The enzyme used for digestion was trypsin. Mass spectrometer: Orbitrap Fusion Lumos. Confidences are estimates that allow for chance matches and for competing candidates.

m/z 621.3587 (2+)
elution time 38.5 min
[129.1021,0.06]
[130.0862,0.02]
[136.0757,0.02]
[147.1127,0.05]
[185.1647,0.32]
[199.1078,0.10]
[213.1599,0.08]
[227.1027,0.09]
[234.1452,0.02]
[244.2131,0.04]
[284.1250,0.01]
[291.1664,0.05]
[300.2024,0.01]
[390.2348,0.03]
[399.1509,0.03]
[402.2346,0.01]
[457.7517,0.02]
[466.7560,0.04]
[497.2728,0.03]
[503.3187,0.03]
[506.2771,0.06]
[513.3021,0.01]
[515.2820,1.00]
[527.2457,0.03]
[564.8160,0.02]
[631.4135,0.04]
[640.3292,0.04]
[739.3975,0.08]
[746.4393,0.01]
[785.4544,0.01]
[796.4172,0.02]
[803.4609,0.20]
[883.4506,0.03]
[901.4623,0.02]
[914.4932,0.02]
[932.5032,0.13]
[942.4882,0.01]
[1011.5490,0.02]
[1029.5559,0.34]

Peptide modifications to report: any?
No, nothing to report.

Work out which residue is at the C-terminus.
K = lysine.

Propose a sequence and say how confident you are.
LVPEGDKLVGSK (0.99)

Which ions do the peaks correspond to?
y1 (147.1127), y2 (234.1452), y3 (291.1664), y4 (390.2348), y5 (503.3187), y6 (631.4135), y7 (746.4393), y8 (803.4609), y8++ (402.2346), y9 (932.5032), y9++ (466.7560), y10 (1029.5559), y10++ (515.2820), y11++ (564.8160), b2 (213.1599), b7 (739.3975), y1-H2O (129.1021), y1-NH3 (130.0862), y8-H2O (785.4544), y9-H2O (914.4932), y9-H2O++ (457.7517), y10-H2O (1011.5490), y10-H2O++ (506.2771), a2 (185.1647), int. PE-CO (199.1078), int. PE (227.1027), int. PEG (284.1250), int. PEGD (399.1509), int. PEGDK (527.2457), int. PEGDKL (640.3292)

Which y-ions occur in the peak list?
y1, y2, y3, y4, y5, y6, y7, y8, y9, y10 and y11.

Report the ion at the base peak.
Identity of m/z 515.2820: y10++ - the last 10 residues (PEGDKLVGSK), charge 2+.